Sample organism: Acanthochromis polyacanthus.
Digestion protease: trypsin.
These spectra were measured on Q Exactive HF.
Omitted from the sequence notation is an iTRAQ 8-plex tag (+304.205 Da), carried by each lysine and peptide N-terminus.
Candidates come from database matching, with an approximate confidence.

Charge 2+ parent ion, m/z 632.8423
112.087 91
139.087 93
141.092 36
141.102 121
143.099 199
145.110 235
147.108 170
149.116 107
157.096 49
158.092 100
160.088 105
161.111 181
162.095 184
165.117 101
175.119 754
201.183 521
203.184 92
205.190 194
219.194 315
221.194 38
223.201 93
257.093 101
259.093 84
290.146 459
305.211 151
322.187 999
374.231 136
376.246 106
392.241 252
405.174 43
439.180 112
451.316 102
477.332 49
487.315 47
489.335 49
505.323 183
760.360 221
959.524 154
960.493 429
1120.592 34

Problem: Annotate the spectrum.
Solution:
| m/z | ion |
|---|---|
| 112.087 | R-NH3 immonium |
| 158.092 | y1-NH3 |
| 175.119 | y1 |
| 305.211 | cleaved tag |
| 322.187 | y2 |
| 392.241 | b1 |
| 439.180 | internal PPED |
| 477.332 | a2 |
| 487.315 | b2-H2O |
| 505.323 | b2 |
| 760.360 | y6 |

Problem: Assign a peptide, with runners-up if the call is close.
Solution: SLPPEDFR
Posterior probability: 0.98

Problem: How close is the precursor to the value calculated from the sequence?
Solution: The calculated m/z equals 632.8456; accordingly, the error equals -5.2 ppm.

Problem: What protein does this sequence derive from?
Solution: Myelin expression factor 2 (A0A3Q1G1Z3), residues 293 to 300; the same sequence is also encoded elsewhere (other genes: 1).

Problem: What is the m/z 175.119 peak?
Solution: Assignment for m/z 175.119: y1, i.e. the last residue (R), charge 1+.